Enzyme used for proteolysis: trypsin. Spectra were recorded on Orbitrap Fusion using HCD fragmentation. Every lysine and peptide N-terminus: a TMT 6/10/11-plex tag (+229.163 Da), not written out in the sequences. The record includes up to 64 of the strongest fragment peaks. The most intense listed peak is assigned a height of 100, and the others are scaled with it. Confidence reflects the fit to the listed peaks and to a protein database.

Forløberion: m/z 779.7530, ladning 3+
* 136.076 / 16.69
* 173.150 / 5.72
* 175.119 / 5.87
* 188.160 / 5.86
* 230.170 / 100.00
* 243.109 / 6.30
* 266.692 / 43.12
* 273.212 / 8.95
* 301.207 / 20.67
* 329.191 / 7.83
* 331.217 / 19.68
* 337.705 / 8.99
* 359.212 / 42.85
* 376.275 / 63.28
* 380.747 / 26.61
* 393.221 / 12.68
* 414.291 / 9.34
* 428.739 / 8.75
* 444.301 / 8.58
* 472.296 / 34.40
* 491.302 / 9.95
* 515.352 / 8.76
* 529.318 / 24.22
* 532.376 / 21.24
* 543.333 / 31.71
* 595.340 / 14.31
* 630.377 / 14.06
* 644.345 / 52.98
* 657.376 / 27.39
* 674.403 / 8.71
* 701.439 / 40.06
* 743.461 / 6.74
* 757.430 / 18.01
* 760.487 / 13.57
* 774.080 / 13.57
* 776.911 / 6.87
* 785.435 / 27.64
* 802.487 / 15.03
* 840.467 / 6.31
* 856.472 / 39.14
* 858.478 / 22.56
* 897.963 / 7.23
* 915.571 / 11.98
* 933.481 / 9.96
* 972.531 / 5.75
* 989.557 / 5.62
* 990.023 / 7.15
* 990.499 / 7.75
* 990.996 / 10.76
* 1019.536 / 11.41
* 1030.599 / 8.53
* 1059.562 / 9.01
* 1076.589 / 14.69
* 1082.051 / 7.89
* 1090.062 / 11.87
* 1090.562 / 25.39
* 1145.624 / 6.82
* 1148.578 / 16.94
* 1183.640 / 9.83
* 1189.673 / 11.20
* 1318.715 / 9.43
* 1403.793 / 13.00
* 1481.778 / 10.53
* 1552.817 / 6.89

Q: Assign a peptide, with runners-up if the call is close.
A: ELANQAYELSNDIDRK [99%]

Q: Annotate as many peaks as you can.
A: 136.076: immonium Y | 230.170: whole tag | 243.109: int. NQ | 266.692: y2++ | 331.217: a1 | 359.212: b1 | 376.275: y1 | 380.747: y4++ | 444.301: a2 | 472.296: b2 | 515.352: y2-NH3 | 532.376: y2 | 543.333: b3 | 595.340: y8++ | 630.377: y3-NH3 | 657.376: b4 | 743.461: y4-NH3 | 760.487: y4 | 774.080: precursor-NH3+++ | 776.911: y11++ | 785.435: b5 | 856.472: b6 | 897.963: y13++ | 933.481: y14++ | 972.531: y6-NH3 | 989.557: y6 | 990.023: y15++ | 1019.536: b7 | 1059.562: y7-NH3 | 1076.589: y7 | 1148.578: b8 | 1189.673: y8 | 1318.715: y9 | 1481.778: y10 | 1552.817: y11

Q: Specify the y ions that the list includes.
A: y1, y2, y4, y6, y7, y8, y9, y10, y11, y13, y14 and y15.

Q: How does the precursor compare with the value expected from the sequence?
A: Taking 779.7532 as the calculated m/z, the error equals -0.3 ppm.

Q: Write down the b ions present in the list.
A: b1, b2, b3, b4, b5, b6, b7 and b8.

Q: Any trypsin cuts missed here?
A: 1 missed: after R15.